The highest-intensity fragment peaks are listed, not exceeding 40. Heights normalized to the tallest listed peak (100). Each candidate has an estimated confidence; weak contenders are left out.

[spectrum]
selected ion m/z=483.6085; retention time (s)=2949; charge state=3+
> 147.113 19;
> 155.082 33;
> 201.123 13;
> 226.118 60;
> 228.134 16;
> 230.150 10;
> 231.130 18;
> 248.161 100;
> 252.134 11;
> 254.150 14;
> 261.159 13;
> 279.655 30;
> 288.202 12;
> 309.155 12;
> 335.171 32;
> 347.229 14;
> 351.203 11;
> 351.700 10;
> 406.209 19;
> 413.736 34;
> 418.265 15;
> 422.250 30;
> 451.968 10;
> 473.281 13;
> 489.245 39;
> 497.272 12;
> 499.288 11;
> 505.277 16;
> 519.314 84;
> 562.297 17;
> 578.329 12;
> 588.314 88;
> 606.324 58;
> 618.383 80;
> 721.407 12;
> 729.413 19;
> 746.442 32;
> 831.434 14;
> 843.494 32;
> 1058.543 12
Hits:
1. VPGPPGTPQVTAVTK (98%)
Mods: none; Error: +0.1 ppm; Share of listed intensity explained: 79%; Source protein: Titin (Ttn, A2ASS6); Location: 23047-23061; Neutral mass: 1447.804 Da
Fragment assignments: y1 147.113, internal-PG 155.082, y4-NH3(2+) 201.123, internal-PQ 226.118, internal-QV 228.134, y2-H2O 230.150, y2 248.161, internal-PGP 252.134, b3 254.150, internal-GPPG 309.155, y3 347.229, b4 351.203, internal-PGPPG 406.209, y8-NH3(2+) 413.736, y4 418.265, y8(2+) 422.250, internal-PQVTA 497.272, b6 505.277, y5 519.314, a7 578.329, b7-H2O 588.314, b7 606.324, y6 618.383, y7-NH3 729.413, y7 746.442, b9 831.434, y8 843.494

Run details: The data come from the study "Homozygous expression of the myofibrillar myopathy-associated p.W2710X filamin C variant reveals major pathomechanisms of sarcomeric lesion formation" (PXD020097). Sample: Mus musculus. The sample: material: soleus muscle fiber sarcoplasm, laser-microdissected; extract: tryptic digest. Digested with trypsin. The mass spectrometer was Q Exactive.